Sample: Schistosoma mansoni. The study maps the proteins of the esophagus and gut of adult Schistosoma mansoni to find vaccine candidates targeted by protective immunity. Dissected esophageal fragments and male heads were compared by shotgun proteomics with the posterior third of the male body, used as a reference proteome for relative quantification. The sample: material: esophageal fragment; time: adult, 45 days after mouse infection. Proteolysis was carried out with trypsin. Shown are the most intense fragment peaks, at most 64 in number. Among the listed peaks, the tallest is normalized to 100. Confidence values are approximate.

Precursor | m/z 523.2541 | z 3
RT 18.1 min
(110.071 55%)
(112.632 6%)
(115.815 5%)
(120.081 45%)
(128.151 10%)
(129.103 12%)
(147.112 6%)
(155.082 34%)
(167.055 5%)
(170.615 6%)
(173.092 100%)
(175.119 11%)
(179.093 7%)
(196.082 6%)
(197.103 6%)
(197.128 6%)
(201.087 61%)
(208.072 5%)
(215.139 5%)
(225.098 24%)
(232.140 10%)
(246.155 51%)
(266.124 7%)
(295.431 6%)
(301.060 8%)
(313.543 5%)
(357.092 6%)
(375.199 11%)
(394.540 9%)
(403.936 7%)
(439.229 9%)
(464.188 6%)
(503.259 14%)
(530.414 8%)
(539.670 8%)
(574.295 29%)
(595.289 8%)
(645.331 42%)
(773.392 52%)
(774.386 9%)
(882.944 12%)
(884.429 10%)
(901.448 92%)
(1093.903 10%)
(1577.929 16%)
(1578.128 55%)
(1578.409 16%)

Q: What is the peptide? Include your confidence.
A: {"AEIESHQQAAQEAR": "almost certain"}

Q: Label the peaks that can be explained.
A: 175.119: y1 | 246.155: y2 | 375.199: y3 | 503.259: y4 | 574.295: y5 | 645.331: y6 | 773.392: y7 | 901.448: y8 | 201.087: b2 | 884.429: y8-17 | 173.092: a2 | 197.103: internal SH-28 | 225.098: internal SH | 266.124: internal HQ | 110.071: imm. H